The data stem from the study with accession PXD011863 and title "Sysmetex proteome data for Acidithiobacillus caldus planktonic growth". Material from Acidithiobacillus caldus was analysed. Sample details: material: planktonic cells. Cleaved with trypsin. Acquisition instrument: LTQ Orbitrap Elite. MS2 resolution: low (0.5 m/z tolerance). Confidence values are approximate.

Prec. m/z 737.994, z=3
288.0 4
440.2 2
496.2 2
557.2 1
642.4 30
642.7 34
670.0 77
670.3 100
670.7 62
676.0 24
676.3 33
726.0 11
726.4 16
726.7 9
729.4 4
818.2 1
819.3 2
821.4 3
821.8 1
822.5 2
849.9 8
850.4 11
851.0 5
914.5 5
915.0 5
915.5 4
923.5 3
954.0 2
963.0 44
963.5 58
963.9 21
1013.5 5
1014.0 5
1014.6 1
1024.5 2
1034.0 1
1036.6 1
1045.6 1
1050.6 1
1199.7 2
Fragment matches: {"y7": 819.3, "y14²⁺": 821.4, "y15²⁺": 849.9, "y16²⁺": 914.5, "y17²⁺": 963.0, "y17³⁺": 642.7, "y18²⁺": 1013.5, "y18³⁺": 676.3, "b3": 288.0}
Ranked matches:
- ADTPEGYALSC(cam)LDFDAMAHK 90%
Theoretical neutral mass: 2210.9613 Da
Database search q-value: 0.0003
Order taken from the database: A1-D2, Y7-D13, F14-K20